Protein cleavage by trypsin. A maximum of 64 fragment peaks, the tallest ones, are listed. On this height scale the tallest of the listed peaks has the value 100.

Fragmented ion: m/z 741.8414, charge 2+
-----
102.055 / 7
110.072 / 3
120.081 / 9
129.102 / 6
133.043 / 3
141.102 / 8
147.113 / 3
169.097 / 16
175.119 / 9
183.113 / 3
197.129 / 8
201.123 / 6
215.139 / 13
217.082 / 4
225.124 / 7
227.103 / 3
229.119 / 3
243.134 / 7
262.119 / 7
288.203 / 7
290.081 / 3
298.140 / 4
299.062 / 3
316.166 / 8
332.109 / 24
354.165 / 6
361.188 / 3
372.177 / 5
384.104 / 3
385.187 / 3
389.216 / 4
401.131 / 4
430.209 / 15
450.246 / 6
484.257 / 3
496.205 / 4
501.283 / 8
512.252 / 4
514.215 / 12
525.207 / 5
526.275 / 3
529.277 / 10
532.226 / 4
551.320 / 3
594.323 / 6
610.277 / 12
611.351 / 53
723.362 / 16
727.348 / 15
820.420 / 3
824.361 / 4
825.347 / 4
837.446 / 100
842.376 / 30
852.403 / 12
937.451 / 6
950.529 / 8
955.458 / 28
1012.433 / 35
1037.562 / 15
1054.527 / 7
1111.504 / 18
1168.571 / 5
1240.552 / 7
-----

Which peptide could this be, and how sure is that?
ELEVC[Carbamidomethyl]EIC[Carbamidomethyl]GAFR
ID confidence: very high

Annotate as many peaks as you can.
102.06 = a1, 120.08 = imm(F), 133.04 = imm(C(cam)), 175.12 = y1, 215.14 = a2, 225.12 = b2-H2O, 243.13 = b2, 354.17 = b3-H2O, 372.18 = b3, 450.25 = y4, 610.28 = y5, 723.36 = y6, 852.40 = y7, 1012.43 = y8, 1111.50 = y9, 1240.55 = y10
Apparently also in the isolation window: TDDLSIPEPPELR (2+), giving 217.08 = b2, 288.20 = y2, 332.11 = b3, 532.23 = b5, 611.35 = y5, 837.45 = y7, 950.53 = y8, 1037.56 = y9